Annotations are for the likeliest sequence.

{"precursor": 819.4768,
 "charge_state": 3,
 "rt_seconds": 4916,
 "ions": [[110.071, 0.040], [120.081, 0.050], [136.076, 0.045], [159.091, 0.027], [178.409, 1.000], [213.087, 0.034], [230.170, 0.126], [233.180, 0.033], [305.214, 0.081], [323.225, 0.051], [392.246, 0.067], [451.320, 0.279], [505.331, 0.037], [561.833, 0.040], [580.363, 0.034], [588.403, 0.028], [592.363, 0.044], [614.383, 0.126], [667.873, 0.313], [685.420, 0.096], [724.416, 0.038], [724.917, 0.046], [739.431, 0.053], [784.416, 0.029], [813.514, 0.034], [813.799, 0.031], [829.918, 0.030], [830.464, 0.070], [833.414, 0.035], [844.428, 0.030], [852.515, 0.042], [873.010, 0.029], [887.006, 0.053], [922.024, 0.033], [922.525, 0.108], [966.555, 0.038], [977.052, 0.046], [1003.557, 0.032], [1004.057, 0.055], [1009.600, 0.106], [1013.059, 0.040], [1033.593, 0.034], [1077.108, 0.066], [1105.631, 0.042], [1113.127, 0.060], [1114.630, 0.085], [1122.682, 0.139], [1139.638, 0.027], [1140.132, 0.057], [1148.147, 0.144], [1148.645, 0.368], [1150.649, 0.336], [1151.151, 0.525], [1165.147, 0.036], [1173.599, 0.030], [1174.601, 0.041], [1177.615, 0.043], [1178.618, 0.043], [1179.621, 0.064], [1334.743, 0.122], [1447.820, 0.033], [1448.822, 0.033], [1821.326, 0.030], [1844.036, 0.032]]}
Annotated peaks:
y1: 451.32
y2: 614.38
y3: 685.42
y6: 1009.60
y7: 1122.68
b1: 392.25
b2: 505.33
b3: 592.36
b4: 739.43
b5: 852.52
b6: 966.56
b7++: 561.83
b9: 1334.74
b9++: 667.87
b10: 1447.82
b10++: 724.42
b14++: 922.02
b15++: 1003.56
b7-NH3: 1105.63
precursor-NH3+++: 813.80
immonium F: 120.08
immonium Y: 136.08
intact tag: 305.21
b10++ isotope: 724.92
b15++ isotope: 1004.06
b10 isotope: 1448.82
Ranked matches:
- [TMTpro]-SLSFLNRPDLPNLAYK[TMTpro] (prob. 0.99)
PTMs: a TMTpro tag on the N-terminus and a TMTpro tag on K16 | Chemical formula: C101[13C]14H184N24[15N]4O30 | Intensity explained: 34% | Protein match: Palmitoyl-protein thioesterase ABHD10, mitochondrial (ABHD10, Q9NUJ1) | Protein positions: 54-69 | Protein's organism: Homo sapiens | Precursor neutral mass: 2455.409 Da | Residues whose order the peaks leave open: P8-D9, P11-L13

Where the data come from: Derived from Homo sapiens. Experimental condition: strain: HCT116; material: cell lysate; extract: soluble fraction after 48-58 °C heat gradient; multiplexed treatments: water control, O-acetyl-ADP-ribose, ADP-ribose, nicotinamide, NAD, AMP (1 mM each). The proteins underwent trypsin digestion. Fragment spectra were generated by HCD and measured on Orbitrap Fusion Lumos.